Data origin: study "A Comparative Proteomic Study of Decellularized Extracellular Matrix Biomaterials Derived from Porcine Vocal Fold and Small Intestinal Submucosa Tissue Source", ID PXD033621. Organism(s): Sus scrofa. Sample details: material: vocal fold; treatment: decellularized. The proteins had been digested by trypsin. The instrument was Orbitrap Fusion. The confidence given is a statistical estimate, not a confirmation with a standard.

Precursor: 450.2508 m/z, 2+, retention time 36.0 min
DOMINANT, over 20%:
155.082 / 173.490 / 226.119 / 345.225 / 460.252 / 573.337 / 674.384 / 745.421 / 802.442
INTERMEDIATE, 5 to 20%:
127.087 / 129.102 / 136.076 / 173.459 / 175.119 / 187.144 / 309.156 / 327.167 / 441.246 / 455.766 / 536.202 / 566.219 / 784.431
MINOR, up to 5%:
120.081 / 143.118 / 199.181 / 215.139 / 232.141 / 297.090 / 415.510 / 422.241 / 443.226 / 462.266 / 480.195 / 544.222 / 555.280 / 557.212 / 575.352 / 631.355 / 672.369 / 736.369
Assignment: PGATLDLGR
Probability correct: 0.99
PTMs: none; Chemical formula: C38H66N12O13; Calculated monoisotopic mass: 898.4872 Da; Precursor mass error: -0.2 ppm; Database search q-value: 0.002; Neutral mass: 898.487 Da; Order not fixed by the main ion series: none
Peaks accounted for: 175.119 [y(1)], 232.141 [y(2)], 345.225 [y(3)], 460.252 [y(4)], 573.337 [y(5)], 674.384 [y(6)], 745.421 [y(7)], 802.442 [y(8)], 155.082 [b(2)], 226.119 [b(3)], 327.167 [b(4)], 555.280 [b(6)], 443.226 [y(4)-NH3], 784.431 [y(8)-H2O], 309.156 [b(4)-H2O], 422.241 [b(5)-H2O], 127.087 [a(2)], 441.246 [p-H2O++], 187.144 [TL-CO internal], 215.139 [TL internal]